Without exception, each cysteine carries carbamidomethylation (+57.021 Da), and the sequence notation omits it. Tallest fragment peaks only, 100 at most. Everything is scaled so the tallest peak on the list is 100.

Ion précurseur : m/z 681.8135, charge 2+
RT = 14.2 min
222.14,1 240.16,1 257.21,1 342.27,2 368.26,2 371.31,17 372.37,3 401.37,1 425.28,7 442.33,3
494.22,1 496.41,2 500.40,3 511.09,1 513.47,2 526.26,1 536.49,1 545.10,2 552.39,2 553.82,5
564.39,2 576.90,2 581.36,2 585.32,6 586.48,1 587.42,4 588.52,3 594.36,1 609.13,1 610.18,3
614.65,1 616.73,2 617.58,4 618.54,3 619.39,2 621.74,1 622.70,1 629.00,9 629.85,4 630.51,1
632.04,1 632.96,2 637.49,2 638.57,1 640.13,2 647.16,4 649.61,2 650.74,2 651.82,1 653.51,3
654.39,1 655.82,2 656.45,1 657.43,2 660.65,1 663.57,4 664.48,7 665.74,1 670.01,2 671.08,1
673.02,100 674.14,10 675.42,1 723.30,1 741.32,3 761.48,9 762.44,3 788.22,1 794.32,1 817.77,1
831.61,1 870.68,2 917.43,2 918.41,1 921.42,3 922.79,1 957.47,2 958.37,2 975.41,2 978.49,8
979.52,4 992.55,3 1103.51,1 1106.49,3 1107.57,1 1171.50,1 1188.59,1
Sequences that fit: {"QQQGCSSSEPVR": "99%"}
PTMs: only the fixed ones; Formula: C52H87N19O22S; Bond coverage: 7 of 11; From protein: Mucin-5AC (MUC5AC, P98088); Location: 5542-5553; Neutral mass: 1361.612 Da; Order not shown by the fragments: P10-R12
Interpreted peaks: 673.02 prec-H2O²⁺, 371.31 y3, 761.48 y7, 978.49 y9, 425.28 b4-NH3, 585.32 b5-NH3, 553.82 y10²⁺, 587.42 y5, 979.52 y9 isotope, 500.40 y4, 762.44 y7 isotope, 442.33 b4, 372.37 y3 isotope, 1106.49 y10, 992.55 b9, 921.42 y8, 657.43 y6-NH3, 975.41 b9-NH3, 1107.57 y10 isotope, 586.48 b5-NH3 isotope

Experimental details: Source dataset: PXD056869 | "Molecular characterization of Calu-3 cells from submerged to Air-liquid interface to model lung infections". In terms of species, the sample is from Homo sapiens. The sample: strain: Calu-3; material: lung epithelial cells. The sample was digested using trypsin. MS2 spectra: CID, acquired on LTQ Orbitrap Velos. MS2 resolution: low (0.5 m/z tolerance).